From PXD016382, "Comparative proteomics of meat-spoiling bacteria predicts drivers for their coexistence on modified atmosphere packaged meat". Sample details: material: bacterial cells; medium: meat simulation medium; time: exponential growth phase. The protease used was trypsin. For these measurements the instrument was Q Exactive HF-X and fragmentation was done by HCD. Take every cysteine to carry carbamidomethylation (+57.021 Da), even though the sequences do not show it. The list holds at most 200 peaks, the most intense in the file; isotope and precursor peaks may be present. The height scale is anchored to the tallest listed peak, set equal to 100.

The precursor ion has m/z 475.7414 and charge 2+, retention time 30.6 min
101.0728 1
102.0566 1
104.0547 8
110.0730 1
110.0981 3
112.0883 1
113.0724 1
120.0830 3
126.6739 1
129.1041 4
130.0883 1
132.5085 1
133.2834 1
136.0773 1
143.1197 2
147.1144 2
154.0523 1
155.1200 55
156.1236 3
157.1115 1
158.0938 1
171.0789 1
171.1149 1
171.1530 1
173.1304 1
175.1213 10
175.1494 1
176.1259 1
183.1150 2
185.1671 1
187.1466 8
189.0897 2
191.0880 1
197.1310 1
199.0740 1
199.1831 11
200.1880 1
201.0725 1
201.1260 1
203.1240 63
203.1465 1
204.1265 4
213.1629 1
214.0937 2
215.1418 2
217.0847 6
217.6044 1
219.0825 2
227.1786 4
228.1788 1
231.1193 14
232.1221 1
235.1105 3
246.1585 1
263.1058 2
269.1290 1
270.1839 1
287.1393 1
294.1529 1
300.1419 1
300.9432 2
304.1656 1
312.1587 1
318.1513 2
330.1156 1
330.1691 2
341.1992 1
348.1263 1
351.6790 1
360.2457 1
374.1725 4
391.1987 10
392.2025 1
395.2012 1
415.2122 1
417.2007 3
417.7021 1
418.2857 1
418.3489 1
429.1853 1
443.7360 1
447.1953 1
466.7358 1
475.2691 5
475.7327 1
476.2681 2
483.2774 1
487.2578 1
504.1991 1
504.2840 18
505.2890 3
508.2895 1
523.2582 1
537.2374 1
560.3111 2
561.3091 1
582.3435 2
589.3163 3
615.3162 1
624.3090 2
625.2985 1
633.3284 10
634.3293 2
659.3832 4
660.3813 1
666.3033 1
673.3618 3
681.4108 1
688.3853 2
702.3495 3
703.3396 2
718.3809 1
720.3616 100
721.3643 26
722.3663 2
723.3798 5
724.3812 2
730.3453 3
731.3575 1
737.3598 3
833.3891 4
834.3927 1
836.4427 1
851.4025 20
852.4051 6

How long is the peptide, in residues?
The peptide has 8 residues.

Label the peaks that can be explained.
- 175.1213: y1 +R
- 304.1656: y2 +E
- 391.1987: y3 +S
- 504.2840: y4 +I
- 633.3284: y5 +E
- 720.3616: y6 +S
- 851.4025: y7 +M
- 231.1193: b2 +VM
- 318.1513: b3 +S
- 447.1953: b4 +E
- 157.1115: y1-H2O
- 158.0938: y1-NH3
- 287.1393: y2-NH3
- 374.1725: y3-NH3
- 487.2578: y4-NH3
- 615.3162: y5-H2O
- 702.3495: y6-H2O
- 703.3396: y6-NH3
- 351.6790: y6-H2O++
- 833.3891: y7-H2O
- 417.2007: y7-H2O++
- 300.1419: b3-H2O
- 429.1853: b4-H2O
- 203.1240: a2
- 466.7358: p-H2O++
- 173.1304: int(IS-CO)
- 183.1150: int(IS-H2O)
- 189.0897: int(SE-CO)
- 191.0880: int(MS-CO)
- 199.0740: int(SE-H2O)
- 201.0725: int(MS-H2O)
- 201.1260: int(IS)
- 217.0847: int(SE)
- 219.0825: int(MS)
- 312.1587: int(SEI-H2O)
- 330.1156: int(MSE-H2O)
- 330.1691: int(SEI)
- 348.1263: int(MSE)
- 102.0566: imm(E)
- 104.0547: imm(M)
- 112.0883: imm(R-NH3)
- 176.1259: y1 M+1
- 204.1265: a2 M+1
- 232.1221: b2 M+1
- 392.2025: y3 M+1
- 417.7021: y7-H2O++ M+1
- 505.2890: y4 M+1
- 634.3293: y5 M+1
- 721.3643: y6 M+1
- 722.3663: y6 M+2
- 834.3927: y7-H2O M+1
- 852.4051: y7 M+1

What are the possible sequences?
VMSEISER
Estimated probability: 99%

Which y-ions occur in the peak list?
y1, y2, y3, y4, y5, y6 and y7.

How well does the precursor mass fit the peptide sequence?
Error in ppm: +15.1 (calculated m/z 475.7342).

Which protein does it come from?
Alpha-ketoacid dehydrogenase subunit beta (CKN69_11245, A0A2R8A1G3, Carnobacterium divergens), residues 273 to 280; number of other genes with the same peptide: 1.

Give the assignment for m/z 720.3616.
m/z 720.3616 is identified as y6, representing the last 6 residues (SEISER), charge 1+.